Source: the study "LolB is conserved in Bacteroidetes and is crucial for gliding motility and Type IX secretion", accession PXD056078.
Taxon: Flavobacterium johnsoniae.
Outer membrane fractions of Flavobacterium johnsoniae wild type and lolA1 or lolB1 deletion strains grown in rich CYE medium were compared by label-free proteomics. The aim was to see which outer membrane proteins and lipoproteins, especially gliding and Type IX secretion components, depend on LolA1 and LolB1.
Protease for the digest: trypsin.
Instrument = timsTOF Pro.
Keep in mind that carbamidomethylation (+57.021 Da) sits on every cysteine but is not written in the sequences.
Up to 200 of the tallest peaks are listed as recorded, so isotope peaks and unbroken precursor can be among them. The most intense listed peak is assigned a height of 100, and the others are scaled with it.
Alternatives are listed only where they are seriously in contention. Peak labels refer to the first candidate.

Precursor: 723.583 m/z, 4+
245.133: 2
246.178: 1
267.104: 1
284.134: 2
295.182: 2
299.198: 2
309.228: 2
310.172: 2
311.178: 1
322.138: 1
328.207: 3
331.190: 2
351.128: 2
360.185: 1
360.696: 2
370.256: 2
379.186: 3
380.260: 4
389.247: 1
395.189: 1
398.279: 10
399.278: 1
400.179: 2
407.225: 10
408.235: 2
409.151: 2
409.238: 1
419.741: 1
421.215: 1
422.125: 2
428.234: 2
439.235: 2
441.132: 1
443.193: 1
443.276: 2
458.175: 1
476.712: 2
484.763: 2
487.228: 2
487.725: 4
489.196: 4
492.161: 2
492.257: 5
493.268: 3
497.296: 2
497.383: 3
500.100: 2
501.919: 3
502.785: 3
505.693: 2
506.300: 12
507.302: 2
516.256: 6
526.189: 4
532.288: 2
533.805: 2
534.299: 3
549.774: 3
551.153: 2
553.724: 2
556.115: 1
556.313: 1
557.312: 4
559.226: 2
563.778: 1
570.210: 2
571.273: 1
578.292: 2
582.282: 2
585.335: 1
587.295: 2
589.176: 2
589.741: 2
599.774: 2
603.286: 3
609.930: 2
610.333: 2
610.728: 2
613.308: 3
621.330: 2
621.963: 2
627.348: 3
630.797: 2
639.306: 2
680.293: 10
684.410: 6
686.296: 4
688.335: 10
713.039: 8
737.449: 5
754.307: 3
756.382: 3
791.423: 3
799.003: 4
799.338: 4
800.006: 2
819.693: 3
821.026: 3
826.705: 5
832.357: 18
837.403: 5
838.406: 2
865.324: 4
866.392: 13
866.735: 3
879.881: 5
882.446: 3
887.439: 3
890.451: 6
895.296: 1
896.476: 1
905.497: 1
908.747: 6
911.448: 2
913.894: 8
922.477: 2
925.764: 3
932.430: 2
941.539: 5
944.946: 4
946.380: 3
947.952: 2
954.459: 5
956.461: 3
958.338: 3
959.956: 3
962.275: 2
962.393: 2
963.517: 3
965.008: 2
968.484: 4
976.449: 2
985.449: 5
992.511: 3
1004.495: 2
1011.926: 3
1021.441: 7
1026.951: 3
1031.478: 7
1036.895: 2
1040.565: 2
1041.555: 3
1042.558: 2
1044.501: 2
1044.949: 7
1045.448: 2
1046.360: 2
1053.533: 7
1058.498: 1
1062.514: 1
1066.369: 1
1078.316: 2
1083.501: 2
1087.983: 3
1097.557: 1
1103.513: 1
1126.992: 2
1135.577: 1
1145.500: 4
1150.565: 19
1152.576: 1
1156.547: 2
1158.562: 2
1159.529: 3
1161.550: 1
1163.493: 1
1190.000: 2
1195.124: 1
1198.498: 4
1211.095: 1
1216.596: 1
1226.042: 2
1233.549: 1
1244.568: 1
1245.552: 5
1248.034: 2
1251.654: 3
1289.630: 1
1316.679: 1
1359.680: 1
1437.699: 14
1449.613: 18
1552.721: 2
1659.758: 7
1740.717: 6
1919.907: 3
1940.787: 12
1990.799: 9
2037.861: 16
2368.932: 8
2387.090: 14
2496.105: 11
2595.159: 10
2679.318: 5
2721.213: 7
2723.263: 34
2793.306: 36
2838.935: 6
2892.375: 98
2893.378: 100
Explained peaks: 2037.861 [y17-NH3]; 866.392 [b15(2+)]; 506.300 [y4]; 1940.787 [y16-NH3]; 407.225 [y3]; 398.279 [b4]; 1031.478 [y9]; 2721.213 [y23]; 837.403 [y7]; 799.003 [y20(3+)]; 799.338 [y20(3+) 13C]; 487.725 [y8(2+)]; 380.260 [b4-H2O]; 956.461 [y8-H2O]; 310.172 [y2]; 838.406 [y7 13C]; 507.302 [y4 13C]; 1126.992 [b20-H2O(2+)]; 621.330 [y5]
Top hit: VAKVVN(-nh3)DKPDFECM(ox)VEGHTDDVPYK
Posterior probability: 0.30
Other candidates: VAKVVN(-nh3)DKP(ox)DFECMVEGHTDDVPYK - 0.05; anything else - 0.65